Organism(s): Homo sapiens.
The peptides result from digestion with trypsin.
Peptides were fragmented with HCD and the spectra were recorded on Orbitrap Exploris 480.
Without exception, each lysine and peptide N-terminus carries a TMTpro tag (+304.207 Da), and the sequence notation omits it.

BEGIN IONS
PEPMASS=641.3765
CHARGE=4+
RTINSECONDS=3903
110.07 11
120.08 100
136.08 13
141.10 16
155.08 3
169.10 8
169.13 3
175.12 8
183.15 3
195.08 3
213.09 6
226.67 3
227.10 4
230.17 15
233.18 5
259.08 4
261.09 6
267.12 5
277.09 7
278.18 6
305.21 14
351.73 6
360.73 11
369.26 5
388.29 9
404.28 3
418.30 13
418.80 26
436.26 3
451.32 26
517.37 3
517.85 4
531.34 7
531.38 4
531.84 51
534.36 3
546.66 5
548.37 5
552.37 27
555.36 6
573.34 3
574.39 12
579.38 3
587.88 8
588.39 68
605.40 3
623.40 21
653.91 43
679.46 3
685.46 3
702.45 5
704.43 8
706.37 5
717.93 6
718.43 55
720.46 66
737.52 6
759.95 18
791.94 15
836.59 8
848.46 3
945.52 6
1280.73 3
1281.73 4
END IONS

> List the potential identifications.
1. KVPELMEM[Oxidation]FLPATK (prob. 99%)

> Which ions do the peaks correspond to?
| m/z | ion |
|---|---|
| 120.08 | imm. F |
| 141.10 | int(PA-CO) |
| 169.10 | int(PA) |
| 227.10 | int(PE) |
| 259.08 | int(EM[Oxidation]-H2O) |
| 261.09 | int(ME) |
| 277.09 | int(EM[Oxidation]) |
| 305.21 | tag ion |
| 351.73 | y4-H2O^2 |
| 360.73 | y4^2 |
| 369.26 | b1^2 |
| 418.80 | b2^2 |
| 451.32 | y1 |
| 531.84 | b4^2 |
| 534.36 | y2-H2O |
| 552.37 | y2 |
| 579.38 | b5-H2O^2 |
| 588.39 | b5^2 |
| 605.40 | y3-H2O |
| 623.40 | y3 |
| 653.91 | b6^2 |
| 702.45 | y4-H2O |
| 718.43 | b7^2 |
| 720.46 | y4 |
| 737.52 | b1 |
| 791.94 | b8^2 |
| 836.59 | b2 |

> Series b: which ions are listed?
b1, b2, b4, b5, b6, b7 and b8.